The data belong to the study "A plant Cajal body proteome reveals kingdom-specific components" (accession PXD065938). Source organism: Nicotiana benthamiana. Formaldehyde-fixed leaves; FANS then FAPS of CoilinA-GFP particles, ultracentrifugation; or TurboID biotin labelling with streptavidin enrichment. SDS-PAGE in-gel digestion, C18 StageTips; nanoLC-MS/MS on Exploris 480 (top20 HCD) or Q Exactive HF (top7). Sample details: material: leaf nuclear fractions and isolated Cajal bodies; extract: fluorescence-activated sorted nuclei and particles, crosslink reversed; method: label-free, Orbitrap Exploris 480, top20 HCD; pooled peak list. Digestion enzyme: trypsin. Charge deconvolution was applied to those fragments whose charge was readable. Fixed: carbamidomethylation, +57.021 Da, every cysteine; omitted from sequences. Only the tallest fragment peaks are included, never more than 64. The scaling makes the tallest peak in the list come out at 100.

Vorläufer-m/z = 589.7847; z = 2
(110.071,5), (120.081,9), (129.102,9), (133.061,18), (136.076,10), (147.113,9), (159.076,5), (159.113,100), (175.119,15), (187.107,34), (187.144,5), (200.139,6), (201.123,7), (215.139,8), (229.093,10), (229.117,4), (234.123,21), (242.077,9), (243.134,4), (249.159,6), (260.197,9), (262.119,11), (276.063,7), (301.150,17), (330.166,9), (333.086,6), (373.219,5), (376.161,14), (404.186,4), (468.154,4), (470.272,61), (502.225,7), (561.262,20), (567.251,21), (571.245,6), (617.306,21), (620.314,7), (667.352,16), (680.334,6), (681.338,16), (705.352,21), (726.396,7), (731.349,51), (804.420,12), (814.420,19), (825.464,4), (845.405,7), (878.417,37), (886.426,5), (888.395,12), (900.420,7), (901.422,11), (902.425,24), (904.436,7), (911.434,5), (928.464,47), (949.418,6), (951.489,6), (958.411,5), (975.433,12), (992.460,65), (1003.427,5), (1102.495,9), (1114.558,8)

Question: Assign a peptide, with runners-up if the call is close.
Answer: SVNFNM(ox)PPTR - 0.99

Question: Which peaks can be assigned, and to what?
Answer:
y1+ 175.119
y3+ 373.219
y4+ 470.272
y5+ 617.306
y6+ 731.349
y7+ 878.417
y8+ 992.460
b2+ 187.107
b3+ 301.150
y6-CH4SO+ 667.352
y7-CH4SO+ 814.420
y8-CH4SO+ 928.464
y8-NH3+ 975.433
a2+ 159.113
int. NF-CO 234.123
int. NF 262.119
int. NFN 376.161
imm(F) 120.081

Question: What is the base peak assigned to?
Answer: The ion at m/z 159.113 is a2+, corresponding to the first 2 residues (SV), charge 1+, minus CO.

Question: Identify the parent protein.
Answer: DNA-damage-repair/toleration protein DRT111, chloroplastic (LOC104245365, A0A1U7YBD3, Nicotiana sylvestris), residues 275 to 284; number of other genes with the same peptide: 1.

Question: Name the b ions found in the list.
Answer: b2 and b3.